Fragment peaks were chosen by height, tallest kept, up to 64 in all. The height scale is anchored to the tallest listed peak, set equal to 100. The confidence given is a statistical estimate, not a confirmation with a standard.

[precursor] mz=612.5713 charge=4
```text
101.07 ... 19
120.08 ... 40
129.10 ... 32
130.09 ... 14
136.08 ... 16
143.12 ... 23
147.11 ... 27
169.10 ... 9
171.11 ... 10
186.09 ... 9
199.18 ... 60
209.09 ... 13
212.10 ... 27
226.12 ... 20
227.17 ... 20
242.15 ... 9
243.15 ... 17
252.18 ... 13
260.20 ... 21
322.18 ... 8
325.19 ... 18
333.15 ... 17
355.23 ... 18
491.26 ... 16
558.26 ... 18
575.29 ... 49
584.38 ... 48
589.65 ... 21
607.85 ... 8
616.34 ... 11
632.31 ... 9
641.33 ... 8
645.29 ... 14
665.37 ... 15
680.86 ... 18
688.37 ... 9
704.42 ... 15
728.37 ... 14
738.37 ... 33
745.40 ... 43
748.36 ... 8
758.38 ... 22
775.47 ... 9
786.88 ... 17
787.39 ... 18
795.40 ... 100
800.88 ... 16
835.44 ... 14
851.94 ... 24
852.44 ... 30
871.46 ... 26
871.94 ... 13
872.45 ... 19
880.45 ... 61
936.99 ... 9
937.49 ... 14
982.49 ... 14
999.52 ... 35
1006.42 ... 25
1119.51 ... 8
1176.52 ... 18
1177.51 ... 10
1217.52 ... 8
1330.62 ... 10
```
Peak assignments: {"101.07": "Imm-Q", "120.08": "Imm-F", "129.10": "y1-H2O+", "130.09": "y1-NH3+", "136.08": "Imm-Y", "143.12": "int. LG-CO", "147.11": "y1+", "171.11": "int. LG", "186.09": "int. GQ", "199.18": "int. LL-CO", "212.10": "int. PN", "226.12": "b2-NH3+", "227.17": "int. LL", "242.15": "int. QL", "243.15": "b2+", "260.20": "y2+", "325.19": "int. PNL", "333.15": "int. FGQ", "558.26": "b5-NH3+", "575.29": "b5+", "584.38": "y5+", "616.34": "y10++", "680.86": "y11++", "688.37": "b6+", "728.37": "b7-NH3+", "738.37": "y12++", "745.40": "b7+", "786.88": "y13-NH3++", "795.40": "y13++", "851.94": "y14++", "852.44": "y14++ 13C", "871.94": "y15-NH3++", "880.45": "y15++", "936.99": "y16++", "937.49": "y16++ 13C"}
Peptide matches:
1) NKFGQLGLNDENDRYVPNLLK, probability 99%
Mods: none
Calculated monoisotopic mass: 2446.2605 Da
Precursor error: -1.8 ppm
Bond coverage: 11 of 20
Protein match: Probable E3 ubiquitin-protein ligase HERC4 (HERC4, Q5GLZ8)
Protein positions: 217-237
Taxon: Homo sapiens
Measured neutral mass: 2446.256 Da

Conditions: Organism(s): Homo sapiens. The sample: extract: whole proteome; method: triplex SILAC (light/medium/heavy), basic reversed-phase fractionation, Q Exactive; silac mix: light lenalidomide 1 uM, medium lenalidomide 10 uM, heavy DMSO; fraction: 15. Proteolysis: trypsin. The spectra were recorded with HCD fragmentation.